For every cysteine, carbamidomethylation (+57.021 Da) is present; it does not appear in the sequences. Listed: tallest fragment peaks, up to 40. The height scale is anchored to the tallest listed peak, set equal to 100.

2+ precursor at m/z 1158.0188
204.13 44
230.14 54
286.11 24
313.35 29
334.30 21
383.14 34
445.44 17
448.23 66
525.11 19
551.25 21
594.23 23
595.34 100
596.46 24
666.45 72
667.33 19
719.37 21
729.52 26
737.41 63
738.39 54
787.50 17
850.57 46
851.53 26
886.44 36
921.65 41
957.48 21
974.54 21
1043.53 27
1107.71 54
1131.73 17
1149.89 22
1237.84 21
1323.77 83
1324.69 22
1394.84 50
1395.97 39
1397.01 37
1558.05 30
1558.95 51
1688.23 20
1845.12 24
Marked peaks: y2 +GK = 204.13, y4 +DE = 448.23, y5 +F = 595.34, y6 +A = 666.45, y7 +A = 737.41, y8 +L = 850.57, y11 +ADA = 1107.71, y13 +SE = 1323.77, y14 +A = 1394.84, y15 +Y = 1558.05, y18 +GTE = 1845.12, y21++ +LGA = 1043.53, b2 +DN = 230.14, y7-H2O = 719.37, b10-H2O = 974.54, y9 or b9 = 921.65, y5 iso1 = 596.46, y6 iso1 = 667.33, y8 iso1 = 851.53, y13 iso1 = 1324.69, y14 iso1 = 1395.97
Peptide: DNLGAGTEYASEADALAAFDEGK
Conf.: very strong
Molecular formula: C98H147N25O40 | Theoretical neutral mass: 2314.0237 Da | Error: -0.3 ppm | Bond coverage: 12 of 22 | Protein: DNA-directed RNA polymerase subunit beta' (rpoC, Q9RVW0) | Location: 815-837 | Protein's organism: Deinococcus radiodurans | Precursor neutral mass: 2314.023 Da | Order taken from the database: D1-N2, L3-A5, G6-E8, S11-E12, A13-A15, D20-E21, G22-K23

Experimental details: The peptides result from digestion with trypsin. MS2 fragmentation method: HCD. Low-resolution MS/MS; allow 0.5 m/z on fragment masses.